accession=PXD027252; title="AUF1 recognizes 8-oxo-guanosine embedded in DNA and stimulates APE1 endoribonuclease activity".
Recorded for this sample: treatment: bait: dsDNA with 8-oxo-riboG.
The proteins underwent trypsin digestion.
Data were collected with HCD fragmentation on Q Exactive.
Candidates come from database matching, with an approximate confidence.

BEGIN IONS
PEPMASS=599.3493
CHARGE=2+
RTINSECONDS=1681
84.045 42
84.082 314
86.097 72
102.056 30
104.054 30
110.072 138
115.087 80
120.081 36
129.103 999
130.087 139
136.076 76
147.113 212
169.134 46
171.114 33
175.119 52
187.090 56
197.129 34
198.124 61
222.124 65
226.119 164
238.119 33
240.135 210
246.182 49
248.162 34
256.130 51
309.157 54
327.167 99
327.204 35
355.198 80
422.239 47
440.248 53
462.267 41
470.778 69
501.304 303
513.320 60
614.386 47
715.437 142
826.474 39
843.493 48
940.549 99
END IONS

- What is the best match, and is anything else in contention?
  EKPQTLPSAVK
How sure: almost certain

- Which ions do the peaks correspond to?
  84.05: immonium E-H2O
84.08: immonium K-NH3
86.10: immonium L/I
102.06: a1
129.10: y1-H2O
130.09: y1-NH3
147.11: y1
238.12: internal-PSA-H2O
240.14: b2-H2O
246.18: y2
256.13: internal-PSA
309.16: internal-PQT-H2O
327.17: internal-PQT
327.20: a3
355.20: b3
440.25: internal-PQTL
462.27: y9-NH3++
470.78: y9++
501.30: y5
614.39: y6
715.44: y7
826.47: y8-NH3
843.49: y8
940.55: y9

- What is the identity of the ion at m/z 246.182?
  The peak at m/z 246.182 is y2: the last 2 residues (VK), charge 1+.

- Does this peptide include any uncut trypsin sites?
  No, none.

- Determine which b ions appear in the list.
  b3.